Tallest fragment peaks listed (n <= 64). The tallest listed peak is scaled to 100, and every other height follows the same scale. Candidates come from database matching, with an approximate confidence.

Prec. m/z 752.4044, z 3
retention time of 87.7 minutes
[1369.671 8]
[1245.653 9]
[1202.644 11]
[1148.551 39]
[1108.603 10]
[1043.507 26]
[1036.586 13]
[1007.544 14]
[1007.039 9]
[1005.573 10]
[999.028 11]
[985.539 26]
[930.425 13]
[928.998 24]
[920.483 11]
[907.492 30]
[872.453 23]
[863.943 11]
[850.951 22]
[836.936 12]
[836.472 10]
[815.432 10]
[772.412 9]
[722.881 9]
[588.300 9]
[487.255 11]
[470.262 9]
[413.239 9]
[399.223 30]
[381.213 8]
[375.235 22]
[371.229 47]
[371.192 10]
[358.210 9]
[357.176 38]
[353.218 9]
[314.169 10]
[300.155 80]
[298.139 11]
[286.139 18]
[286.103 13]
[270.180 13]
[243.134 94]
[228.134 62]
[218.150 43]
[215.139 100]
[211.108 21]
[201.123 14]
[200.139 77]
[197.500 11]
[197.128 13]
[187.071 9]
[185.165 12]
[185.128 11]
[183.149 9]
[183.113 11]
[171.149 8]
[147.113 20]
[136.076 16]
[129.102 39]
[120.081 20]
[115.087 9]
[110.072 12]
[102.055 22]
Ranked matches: {"LEGVLAEVAQHYQ[Deamidated]DTLIRAK": "moderate", "LEGVLAEVAQHYQDTLIR[Deamidated]AK": "very weak"}
Measured neutral mass: 2254.191 Da
Interpreted peaks for the leading candidate: 102.055 [immonium E], 110.072 [immonium H], 129.102 [y1-H2O], 136.076 [immonium Y], 147.113 [y1], 200.139 [y2-H2O], 201.123 [y2-NH3], 215.139 [a2], 218.150 [y2], 243.134 [b2], 270.180 [internal-GVL], 286.139 [internal-EGV], 300.155 [b3], 314.169 [internal-LAE], 371.192 [internal-AEVA], 371.229 [a4], 381.213 [b4-H2O], 399.223 [b4], 413.239 [internal-VLAE], 722.881 [y12(2+)], 772.412 [y13(2+)], 836.936 [y14(2+)], 863.943 [y15-NH3(2+)], 872.453 [y15(2+)], 920.483 [y16-NH3(2+)], 928.998 [y16(2+)], 1007.039 [y18(2+)], 1007.544 [y18(2+)+i], 1108.603 [y9], 1245.653 [y10]

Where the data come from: Taxon: Homo sapiens. Sample conditions: material: saliva; clinical group: healthy; fraction: 5. The digestion used trypsin. Acquired with HCD fragmentation.